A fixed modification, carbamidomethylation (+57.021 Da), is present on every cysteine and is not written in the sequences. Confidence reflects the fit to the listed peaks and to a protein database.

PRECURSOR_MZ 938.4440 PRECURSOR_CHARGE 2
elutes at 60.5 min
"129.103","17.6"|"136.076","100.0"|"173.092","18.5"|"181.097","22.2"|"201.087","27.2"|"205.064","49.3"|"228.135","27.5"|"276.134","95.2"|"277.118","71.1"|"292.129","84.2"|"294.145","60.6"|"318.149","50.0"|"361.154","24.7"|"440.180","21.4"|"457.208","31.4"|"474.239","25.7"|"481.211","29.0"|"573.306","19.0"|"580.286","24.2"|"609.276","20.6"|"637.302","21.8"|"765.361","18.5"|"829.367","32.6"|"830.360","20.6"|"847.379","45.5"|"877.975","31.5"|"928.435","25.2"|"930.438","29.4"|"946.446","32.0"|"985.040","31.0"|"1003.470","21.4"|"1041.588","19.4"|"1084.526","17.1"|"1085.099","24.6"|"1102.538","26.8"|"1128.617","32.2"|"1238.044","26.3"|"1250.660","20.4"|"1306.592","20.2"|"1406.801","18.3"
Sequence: ATGTSTDNVVGVGM[+15.9949]IYQF - almost certain
Modifications: oxidation on M14
Molecular formula: C81H126N20O29S
Intensity explained: 68%
Source protein: Porin OmpC (ompC, A0A6L9JEQ6)
Location: 370-387
Protein's organism: Photorhabdus laumondii
Order taken from the database: A1-T2, G3-V9, G13-M14, Q17-F18
Annotation: {"136.076": "Imm-Y", "173.092": "b2", "205.064": "int GM[+15.9949]", "276.134": "y2-18", "277.118": "y2-17", "292.129": "int YQ", "294.145": "y2", "318.149": "int GM[+15.9949]I", "361.154": "int GVGM[+15.9949]", "440.180": "y3-17", "457.208": "y3", "481.211": "int GM[+15.9949]IY", "829.367": "b9-18", "830.360": "b9-17", "847.379": "b9", "928.435": "b10-18", "930.438": "y8", "946.446": "b10", "1003.470": "b11", "1084.526": "b12-18", "1102.538": "b12", "1306.592": "b14"}

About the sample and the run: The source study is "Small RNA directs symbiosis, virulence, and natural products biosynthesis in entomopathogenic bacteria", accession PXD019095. Species of origin: Photorhabdus laumondii. enzyme=trypsin. The experiment used Q Exactive as its mass spectrometer.